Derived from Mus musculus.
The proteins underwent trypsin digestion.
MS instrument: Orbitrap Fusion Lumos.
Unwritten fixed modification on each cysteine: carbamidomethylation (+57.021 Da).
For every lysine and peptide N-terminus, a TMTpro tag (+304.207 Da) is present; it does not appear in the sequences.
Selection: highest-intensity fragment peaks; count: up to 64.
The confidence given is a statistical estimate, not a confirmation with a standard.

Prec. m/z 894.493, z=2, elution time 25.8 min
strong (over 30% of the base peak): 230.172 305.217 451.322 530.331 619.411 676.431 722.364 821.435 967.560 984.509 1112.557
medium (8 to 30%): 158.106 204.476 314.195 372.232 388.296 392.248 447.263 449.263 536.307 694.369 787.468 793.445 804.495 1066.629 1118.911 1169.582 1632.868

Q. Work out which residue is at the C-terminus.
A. K (lysine).

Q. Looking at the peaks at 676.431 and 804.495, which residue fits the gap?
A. The spacing comes out at 128.064. That corresponds to glutamine (Q), residue mass 128.059.

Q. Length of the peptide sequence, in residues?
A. Residue count: 12.

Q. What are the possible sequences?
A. SGSGEVYQGPAK
Probability: 99%
Competing matches: none close

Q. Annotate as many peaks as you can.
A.
305.217 whole tag
392.248 b1
449.263 b2
451.322 y1
536.307 b3
619.411 y3
676.431 y4
694.369 a5
722.364 b5
787.468 y5-NH3
793.445 a6
804.495 y5
821.435 b6
967.560 y6
984.509 b7
1066.629 y7
1112.557 b8
1169.582 b9

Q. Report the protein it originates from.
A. Peroxisomal multifunctional enzyme type 2 (Hsd17b4, P51660), residues 669 to 680.

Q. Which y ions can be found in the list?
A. y1, y3, y4, y5, y6 and y7.

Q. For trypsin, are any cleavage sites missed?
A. Missed sites: 0.

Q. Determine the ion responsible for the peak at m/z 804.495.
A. m/z 804.495: y5, the last 5 residues (QGPAK), charge 1+.